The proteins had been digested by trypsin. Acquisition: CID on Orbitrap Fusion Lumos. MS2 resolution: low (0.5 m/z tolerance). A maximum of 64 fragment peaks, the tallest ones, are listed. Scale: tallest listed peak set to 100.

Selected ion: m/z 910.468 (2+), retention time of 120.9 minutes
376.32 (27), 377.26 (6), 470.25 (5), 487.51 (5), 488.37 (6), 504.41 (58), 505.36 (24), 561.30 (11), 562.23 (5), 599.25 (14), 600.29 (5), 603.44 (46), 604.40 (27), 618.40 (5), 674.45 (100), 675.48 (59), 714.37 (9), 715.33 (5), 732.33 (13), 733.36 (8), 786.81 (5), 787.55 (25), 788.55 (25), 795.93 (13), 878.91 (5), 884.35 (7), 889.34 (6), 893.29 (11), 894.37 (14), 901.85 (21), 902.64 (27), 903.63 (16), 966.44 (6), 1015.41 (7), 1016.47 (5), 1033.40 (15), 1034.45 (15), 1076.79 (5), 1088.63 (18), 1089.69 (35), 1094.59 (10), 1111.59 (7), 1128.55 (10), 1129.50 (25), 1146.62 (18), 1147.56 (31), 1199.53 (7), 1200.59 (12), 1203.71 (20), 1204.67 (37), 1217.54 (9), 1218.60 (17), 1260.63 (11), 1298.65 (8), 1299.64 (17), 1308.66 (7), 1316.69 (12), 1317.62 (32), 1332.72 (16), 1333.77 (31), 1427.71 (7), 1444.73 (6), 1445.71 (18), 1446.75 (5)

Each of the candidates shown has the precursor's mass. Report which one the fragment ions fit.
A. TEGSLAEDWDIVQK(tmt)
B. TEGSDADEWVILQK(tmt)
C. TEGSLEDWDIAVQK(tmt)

It is C, TEGSLEDWDIAVQK(tmt).

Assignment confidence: 0.99
Fragment ions: 376.32 is y1, 504.41 is y2, 603.44 is y3, 674.45 is y4, 787.55 is y5, 902.64 is y6, 1088.63 is y7, 1203.71 is y8, 1332.72 is y9, 1445.71 is y10, 488.37 is b5, 732.33 is b7, 1033.40 is b9, 1146.62 is b10, 1217.54 is b11, 1316.69 is b12, 1444.73 is b13, 470.25 is b5-18, 599.25 is b6-18, 714.37 is b7-18, 1015.41 is b9-18, 1128.55 is b10-18, 1199.53 is b11-18, 1298.65 is b12-18, 377.26 is y1 13C, 505.36 is y2 13C, 733.36 is b7 13C, 903.63 is y6 13C, 1446.75 is y10 13C